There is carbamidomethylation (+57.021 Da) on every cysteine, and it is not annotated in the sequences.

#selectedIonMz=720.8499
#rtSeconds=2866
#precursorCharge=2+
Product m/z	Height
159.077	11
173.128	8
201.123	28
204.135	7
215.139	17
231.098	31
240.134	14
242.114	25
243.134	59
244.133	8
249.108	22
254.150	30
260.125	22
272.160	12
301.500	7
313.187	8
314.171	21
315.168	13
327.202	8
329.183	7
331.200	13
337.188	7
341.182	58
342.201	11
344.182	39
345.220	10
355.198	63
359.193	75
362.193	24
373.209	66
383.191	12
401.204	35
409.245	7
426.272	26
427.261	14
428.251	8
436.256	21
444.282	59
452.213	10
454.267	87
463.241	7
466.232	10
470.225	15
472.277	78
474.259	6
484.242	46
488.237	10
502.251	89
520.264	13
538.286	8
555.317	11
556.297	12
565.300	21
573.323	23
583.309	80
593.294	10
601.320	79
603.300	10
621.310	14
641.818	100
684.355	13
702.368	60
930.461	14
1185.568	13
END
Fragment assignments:
| m/z | ion |
|---|---|
| 204.14 | y2 |
| 930.46 | y9 |
| 1185.57 | y12 |
| 593.29 | y12(2+) |
| 641.82 | y13(2+) |
| 159.08 | b2 |
Rank 1: SAPPSAPVTQADDGK
Match confidence: speculative, 35%
Observed mass: 1439.685 Da

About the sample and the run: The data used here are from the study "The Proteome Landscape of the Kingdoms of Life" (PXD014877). Sample details: organism: Gallus gallus; fraction: high-pH fraction 7. Digestion protease: trypsin. Data were collected with HCD fragmentation on Q Exactive.